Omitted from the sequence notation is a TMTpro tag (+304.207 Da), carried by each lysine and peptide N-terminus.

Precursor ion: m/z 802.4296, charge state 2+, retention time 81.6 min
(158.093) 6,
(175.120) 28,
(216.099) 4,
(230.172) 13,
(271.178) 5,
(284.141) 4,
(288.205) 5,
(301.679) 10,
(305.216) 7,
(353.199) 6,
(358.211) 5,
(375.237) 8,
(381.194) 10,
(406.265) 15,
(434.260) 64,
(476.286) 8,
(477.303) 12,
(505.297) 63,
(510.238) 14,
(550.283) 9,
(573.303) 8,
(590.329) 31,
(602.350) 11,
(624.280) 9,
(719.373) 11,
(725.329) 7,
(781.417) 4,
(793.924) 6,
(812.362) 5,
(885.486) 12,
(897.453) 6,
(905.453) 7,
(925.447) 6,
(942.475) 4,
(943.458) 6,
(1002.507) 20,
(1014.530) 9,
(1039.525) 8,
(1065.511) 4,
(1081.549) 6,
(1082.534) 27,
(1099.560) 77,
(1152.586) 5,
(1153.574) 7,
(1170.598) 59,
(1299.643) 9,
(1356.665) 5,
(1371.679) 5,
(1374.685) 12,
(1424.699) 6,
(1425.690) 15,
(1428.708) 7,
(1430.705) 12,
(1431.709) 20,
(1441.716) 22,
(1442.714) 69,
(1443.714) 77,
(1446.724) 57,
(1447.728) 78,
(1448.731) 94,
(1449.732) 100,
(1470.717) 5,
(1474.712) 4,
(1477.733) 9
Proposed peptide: EAPPWENTSLR (0.99)
PTMs: only the fixed ones | Molecular formula: C65[13C]7H111N17[15N]2O22 | Error: +7.5 ppm | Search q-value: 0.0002 | Protein: Cyclin-G-associated kinase (Gak, Q99KY4) | Species: Mus musculus | Order not fixed by the main ion series: none
Assigned peaks: y1-NH3+ 158.093; y1+ 175.120; int NT 216.099; y2-NH3+ 271.178; int PW 284.141; y2+ 288.205; intact tag 305.216; y3-NH3+ 358.211; y3+ 375.237; int PPW 381.194; a1+ 406.265; b1+ 434.260; y4+ 476.286; a2+ 477.303; b2+ 505.297; int PPWE 510.238; y9++ 550.283; y5-NH3+ 573.303; y5+ 590.329; b3+ 602.350; int PPWEN 624.280; y6+ 719.373; int PPWENT 725.329; b5+ 885.486; y7+ 905.453; y8+ 1002.507; b6+ 1014.530; y9-H2O+ 1081.549; y9-NH3+ 1082.534; y9+ 1099.560; y10-H2O+ 1152.586; y10-NH3+ 1153.574; y10+ 1170.598

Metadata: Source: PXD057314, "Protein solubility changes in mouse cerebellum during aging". Species: Mus musculus. Tissue fractions separated on short gels, in-gel trypsin digestion, TMT 18-plex labelling, pooling, basic pH RP offline fractionation, then nano C18 RP LC-MS/MS (90 min) on Orbitrap Exploris 480 in data-dependent HCD mode. Sample details: run type: fraction series; material: cerebellum; fraction: 54. Enzymatic digestion was performed using trypsin. The instrument was Orbitrap Exploris 480, and the fragmentation method was HCD.